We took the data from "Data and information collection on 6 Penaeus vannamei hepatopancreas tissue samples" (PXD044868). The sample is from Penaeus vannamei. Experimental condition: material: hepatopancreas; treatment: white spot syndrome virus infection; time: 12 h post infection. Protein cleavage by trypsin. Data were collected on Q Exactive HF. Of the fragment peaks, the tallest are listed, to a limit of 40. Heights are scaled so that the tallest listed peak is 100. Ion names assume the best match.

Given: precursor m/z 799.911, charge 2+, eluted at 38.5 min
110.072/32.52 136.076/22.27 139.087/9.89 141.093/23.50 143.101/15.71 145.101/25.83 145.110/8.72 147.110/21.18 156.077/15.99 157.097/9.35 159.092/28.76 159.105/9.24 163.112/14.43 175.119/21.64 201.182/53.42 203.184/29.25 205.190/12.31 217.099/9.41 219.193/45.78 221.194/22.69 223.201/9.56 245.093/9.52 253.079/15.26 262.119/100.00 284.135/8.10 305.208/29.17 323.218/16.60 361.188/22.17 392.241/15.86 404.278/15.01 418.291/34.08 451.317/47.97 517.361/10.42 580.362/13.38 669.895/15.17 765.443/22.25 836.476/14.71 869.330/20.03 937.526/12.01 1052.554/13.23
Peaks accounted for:
m/z 159.092: imm W
m/z 245.093: b2-NH3
m/z 262.119: b2
m/z 361.188: b3
m/z 451.317: y1
m/z 580.362: y2
m/z 765.443: y4
m/z 836.476: y5
m/z 937.526: y6
m/z 1052.554: y7
Possible sequences: {"FNVWDTAGQEK(itraq8)": "99%"}
Molecular formula: C65[13C]7H107N18[15N]O22 | Backbone bonds with an ion: 8 of 10 | Precursor neutral mass: 1597.807 Da | Order not fixed by the main ion series: F1-N2, G8-Q9